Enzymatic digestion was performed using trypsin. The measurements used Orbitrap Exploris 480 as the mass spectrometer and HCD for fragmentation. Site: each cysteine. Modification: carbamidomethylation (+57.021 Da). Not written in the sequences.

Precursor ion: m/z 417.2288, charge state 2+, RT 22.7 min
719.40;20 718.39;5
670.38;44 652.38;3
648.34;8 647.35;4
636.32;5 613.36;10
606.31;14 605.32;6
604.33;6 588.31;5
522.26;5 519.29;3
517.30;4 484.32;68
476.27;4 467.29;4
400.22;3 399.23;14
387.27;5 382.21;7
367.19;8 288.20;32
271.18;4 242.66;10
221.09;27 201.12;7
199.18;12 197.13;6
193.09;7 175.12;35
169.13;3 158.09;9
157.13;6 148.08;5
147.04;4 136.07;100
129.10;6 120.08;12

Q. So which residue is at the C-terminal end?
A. R (arginine).

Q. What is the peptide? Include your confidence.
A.
1. YGEPVIR (99%)

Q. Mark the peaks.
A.
mz,ion
136.07,imm. Y
484.32,y4
670.38,y6
175.12,y1
288.20,y2
221.09,b2
613.36,y5
242.66,y4(2+)
158.09,y1-NH3
193.09,a2
197.13,int PV
387.27,y3
467.29,y4-NH3
271.18,y2-NH3
169.13,int PV-CO
652.38,y6-H2O

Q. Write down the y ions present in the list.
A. y1, y2, y3, y4, y5 and y6.

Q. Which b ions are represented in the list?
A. b2.

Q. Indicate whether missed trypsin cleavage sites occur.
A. Missed sites: 0.